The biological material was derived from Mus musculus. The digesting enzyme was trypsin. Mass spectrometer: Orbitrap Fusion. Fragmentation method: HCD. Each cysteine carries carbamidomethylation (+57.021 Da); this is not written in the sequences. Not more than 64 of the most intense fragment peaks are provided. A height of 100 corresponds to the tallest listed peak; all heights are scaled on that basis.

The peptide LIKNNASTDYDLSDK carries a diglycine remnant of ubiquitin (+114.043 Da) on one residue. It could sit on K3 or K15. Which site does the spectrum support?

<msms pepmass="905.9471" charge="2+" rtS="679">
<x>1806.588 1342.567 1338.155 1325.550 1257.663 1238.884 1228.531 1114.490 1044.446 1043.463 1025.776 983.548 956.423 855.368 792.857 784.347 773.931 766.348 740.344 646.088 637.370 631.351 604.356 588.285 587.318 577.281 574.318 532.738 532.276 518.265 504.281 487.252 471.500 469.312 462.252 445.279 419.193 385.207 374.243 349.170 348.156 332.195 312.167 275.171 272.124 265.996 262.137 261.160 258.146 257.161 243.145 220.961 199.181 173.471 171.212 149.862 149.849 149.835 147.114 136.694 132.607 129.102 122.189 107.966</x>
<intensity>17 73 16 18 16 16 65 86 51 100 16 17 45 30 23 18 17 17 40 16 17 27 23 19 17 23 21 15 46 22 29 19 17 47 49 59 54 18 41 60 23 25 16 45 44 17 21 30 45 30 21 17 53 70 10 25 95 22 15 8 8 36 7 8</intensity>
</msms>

Localized to K3: LIK[+114.0429]NNASTDYDLSDK. The observation of y3 at 349.170, y9 at 1043.463 and y10 at 1114.490 is consistent with K3 and inconsistent with K15.

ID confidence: 99%
Fragment assignments: 129.102: y1-H2O, 147.114: y1, 199.181: a2, 262.137: y2, 349.170: y3, 462.252: y4, 469.312: b3, 577.281: y5, 740.344: y6, 784.347: y13-NH3^2+, 792.857: y13^2+, 855.368: y7, 956.423: y8, 1043.463: y9, 1114.490: y10, 1228.531: y11, 1325.550: y12-NH3, 1342.567: y12